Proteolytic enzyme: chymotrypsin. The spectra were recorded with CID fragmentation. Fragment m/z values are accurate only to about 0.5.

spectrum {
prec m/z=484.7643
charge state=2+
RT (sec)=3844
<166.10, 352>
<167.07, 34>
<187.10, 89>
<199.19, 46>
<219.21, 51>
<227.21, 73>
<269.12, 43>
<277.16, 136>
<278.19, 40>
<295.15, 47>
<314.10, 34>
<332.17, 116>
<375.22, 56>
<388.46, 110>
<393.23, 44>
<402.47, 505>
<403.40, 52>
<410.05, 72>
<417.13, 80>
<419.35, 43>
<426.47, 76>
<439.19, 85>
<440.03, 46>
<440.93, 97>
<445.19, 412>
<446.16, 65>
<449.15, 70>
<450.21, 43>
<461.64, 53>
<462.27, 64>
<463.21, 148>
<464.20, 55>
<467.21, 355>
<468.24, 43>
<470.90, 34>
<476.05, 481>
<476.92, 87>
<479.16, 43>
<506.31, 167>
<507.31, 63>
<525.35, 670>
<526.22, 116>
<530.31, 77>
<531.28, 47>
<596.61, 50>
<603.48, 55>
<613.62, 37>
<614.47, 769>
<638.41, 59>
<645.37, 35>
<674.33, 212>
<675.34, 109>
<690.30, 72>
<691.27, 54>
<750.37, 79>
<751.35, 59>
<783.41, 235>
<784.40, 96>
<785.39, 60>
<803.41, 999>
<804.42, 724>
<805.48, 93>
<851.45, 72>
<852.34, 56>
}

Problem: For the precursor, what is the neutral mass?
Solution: (m/z − 1.00728) × 2 = 967.514 Da.

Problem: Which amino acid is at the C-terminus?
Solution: F, phenylalanine.

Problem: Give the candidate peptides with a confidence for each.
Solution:
  LAAHLPAEF (prob. 99%)

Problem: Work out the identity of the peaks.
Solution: b8 (803.41); b8++ (402.47); precursor-H2O++ (476.05); y1 (166.10); b7 (674.33); b5 (506.31); y4 (463.21); y2-H2O (277.16); b7 M+1 (675.34); y7 (784.40); b5 M+1 (507.31); b4-H2O (375.22); y4 M+1 (464.20); b6 (603.48); y2 (295.15); b4 (393.23)

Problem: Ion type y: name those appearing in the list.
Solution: y1, y2, y4 and y7.

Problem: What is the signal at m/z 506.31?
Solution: The peak at m/z 506.31 is assigned to b5, which represents the first 5 residues (LAAHL), charge 1+.

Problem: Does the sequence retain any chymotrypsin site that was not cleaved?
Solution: The count is 1, after L1.

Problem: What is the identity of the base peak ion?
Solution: m/z 803.41 represents b8, namely the first 8 residues (LAAHLPAE), charge 1+.